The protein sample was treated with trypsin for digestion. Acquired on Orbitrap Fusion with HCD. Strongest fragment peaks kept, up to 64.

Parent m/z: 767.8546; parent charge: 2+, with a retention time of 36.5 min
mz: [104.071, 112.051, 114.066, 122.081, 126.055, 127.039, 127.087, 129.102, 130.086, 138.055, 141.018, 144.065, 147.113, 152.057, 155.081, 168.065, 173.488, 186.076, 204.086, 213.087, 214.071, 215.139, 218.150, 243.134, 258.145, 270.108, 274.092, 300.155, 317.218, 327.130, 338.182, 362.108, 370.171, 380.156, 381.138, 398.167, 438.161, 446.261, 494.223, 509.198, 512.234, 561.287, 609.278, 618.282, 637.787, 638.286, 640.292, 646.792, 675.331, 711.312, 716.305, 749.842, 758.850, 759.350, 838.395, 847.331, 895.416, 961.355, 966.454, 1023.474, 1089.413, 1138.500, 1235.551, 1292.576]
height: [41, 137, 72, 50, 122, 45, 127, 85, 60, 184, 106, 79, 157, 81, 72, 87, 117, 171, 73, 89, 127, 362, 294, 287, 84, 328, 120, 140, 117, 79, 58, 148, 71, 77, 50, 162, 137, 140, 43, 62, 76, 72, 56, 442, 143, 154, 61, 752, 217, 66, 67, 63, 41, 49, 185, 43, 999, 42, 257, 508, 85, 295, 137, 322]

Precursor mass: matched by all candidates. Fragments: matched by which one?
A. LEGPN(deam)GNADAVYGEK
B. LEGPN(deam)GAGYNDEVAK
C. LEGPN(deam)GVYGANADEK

LEGPN(deam)GAGYNDEVAK (B).

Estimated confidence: 99%
Fragment ions:
  895.416 y8
  646.792 y13++
  1023.474 y10
  618.282 y12++
  215.139 a2
  270.108 int GPN(deam)
  1292.576 y13
  1138.500 y11
  218.150 y2
  243.134 b2
  966.454 y9
  675.331 y6
  838.395 y7
  398.167 int PN(deam)GAG
  147.113 y1
  638.286 y13-H2O++ 13C
  637.787 y13-H2O++
  300.155 b3
  446.261 y4
  1235.551 y12
  127.087 int GP-CO
  317.218 y3
  213.087 int PN(deam)
  129.102 y1-H2O
  327.130 int GPN(deam)G
  512.234 b5
  561.287 y5
  155.081 int GP
  711.312 y14++
  640.292 b7
  130.086 y1-NH3
  609.278 y12-H2O++
  759.350 precursor-H2O++ 13C
  494.223 b5-H2O
  758.850 precursor-H2O++